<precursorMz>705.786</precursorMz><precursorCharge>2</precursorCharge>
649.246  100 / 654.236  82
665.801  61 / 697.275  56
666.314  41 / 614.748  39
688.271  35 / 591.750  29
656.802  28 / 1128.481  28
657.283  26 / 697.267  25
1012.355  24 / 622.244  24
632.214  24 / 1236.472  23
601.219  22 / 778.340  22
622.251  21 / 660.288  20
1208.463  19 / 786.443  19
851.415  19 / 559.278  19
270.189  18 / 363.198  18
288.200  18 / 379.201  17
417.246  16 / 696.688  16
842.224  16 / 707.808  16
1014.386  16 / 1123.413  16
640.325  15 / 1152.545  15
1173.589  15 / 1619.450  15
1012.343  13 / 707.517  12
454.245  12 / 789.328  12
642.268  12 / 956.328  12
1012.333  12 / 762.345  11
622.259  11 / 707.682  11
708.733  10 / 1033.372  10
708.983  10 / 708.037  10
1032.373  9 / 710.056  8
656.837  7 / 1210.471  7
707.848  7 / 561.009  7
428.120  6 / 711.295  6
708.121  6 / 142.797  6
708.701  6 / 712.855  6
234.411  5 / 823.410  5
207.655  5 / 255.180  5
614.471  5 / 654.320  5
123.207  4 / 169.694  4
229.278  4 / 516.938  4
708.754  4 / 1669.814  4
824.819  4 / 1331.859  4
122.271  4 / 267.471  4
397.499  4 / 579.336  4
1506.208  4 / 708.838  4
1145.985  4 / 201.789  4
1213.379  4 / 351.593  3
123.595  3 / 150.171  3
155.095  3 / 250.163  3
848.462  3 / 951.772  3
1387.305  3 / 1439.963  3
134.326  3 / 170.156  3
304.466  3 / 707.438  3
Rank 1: IREY[+79.9663]FY[+79.9663]GFR [99%]
Mods: phosphorylation on Y4 and phosphorylation on Y6
Calculated monoisotopic mass: 1409.5571 Da
Intensity explained: 23%
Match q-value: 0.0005
From protein: Polyribonucleotide 5'-hydroxyl-kinase Clp1 (CLP1, Q92989)
Location: 301-309
Organism: Homo sapiens
Measured neutral mass: 1409.557 Da
Residues whose order the peaks leave open: G7-F8
Interpreted peaks: [(622.24, "y(4)"), (1012.33, "y(6)"), (649.25, "y(8)(2+)"), (270.19, "b(2)"), (642.27, "b(4)"), (789.33, "b(5)"), (1032.37, "b(6)"), (1236.47, "b(8)"), (1208.46, "a(8)"), (656.80, "p-98(2+)"), (697.28, "p-17(2+)"), (1033.37, "b(6) iso1")]

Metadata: Derived from Homo sapiens. Sample conditions: strain: HEK293T; material: cell lysate; extract: TiO2 phosphopeptide enrichment. Protease: trypsin.